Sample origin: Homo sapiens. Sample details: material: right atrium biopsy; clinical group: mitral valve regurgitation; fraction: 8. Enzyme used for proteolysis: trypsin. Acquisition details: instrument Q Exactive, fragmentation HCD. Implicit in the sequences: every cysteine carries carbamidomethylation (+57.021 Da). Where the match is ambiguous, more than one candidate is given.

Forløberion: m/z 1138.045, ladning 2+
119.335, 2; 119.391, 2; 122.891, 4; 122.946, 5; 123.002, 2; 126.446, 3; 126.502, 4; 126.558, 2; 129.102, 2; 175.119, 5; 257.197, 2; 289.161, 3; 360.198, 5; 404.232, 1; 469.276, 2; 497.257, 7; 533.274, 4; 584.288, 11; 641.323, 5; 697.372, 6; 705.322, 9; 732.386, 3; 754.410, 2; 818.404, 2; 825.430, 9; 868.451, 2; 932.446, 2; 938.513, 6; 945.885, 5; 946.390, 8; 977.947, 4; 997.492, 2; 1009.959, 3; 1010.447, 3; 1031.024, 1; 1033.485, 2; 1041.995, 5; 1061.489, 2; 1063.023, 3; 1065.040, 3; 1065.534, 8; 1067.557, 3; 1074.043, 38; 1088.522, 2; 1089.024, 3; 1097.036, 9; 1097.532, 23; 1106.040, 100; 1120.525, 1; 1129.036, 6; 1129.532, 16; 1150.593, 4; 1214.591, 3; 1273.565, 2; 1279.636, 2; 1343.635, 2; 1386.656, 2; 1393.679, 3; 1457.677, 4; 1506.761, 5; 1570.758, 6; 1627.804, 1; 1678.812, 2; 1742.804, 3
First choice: KKM(ox)EGDLNEM(ox)EIQLSHANR, secure
Chemical formula: C92H155N29O34S2
Intensity explained: 63%
Bond coverage: 16 of 18
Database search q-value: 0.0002
Precursor neutral mass: 2274.075 Da
Order not shown by the fragments: G5-D6
Annotation: [(1106.040, "prec-CH4SO++"), (1129.532, "prec-NH3++"), (584.288, "y5"), (825.430, "y7"), (705.322, "b6"), (497.257, "y4"), (697.372, "y6"), (1129.036, "prec-H2O++"), (938.513, "y8"), (1570.758, "y13"), (641.323, "b6-CH4SO"), (360.198, "y3"), (1506.761, "y13-CH4SO"), (175.119, "y1"), (533.274, "b4"), (1150.593, "y10-CH4SO"), (1457.677, "y12"), (1067.557, "y9"), (1393.679, "y12-CH4SO"), (1214.591, "y10"), (289.161, "y2"), (1742.804, "y15"), (1678.812, "y15-CH4SO"), (1279.636, "y11-CH4SO"), (818.404, "b7"), (257.197, "b2"), (754.410, "b7-CH4SO"), (932.446, "b8"), (1343.635, "y11"), (997.492, "b9-CH4SO"), (1386.656, "b12-CH4SO"), (469.276, "b4-CH4SO"), (1061.489, "b9"), (1273.565, "b11-CH4SO"), (868.451, "b8-CH4SO"), (1627.804, "b14-CH4SO"), (404.232, "b3")]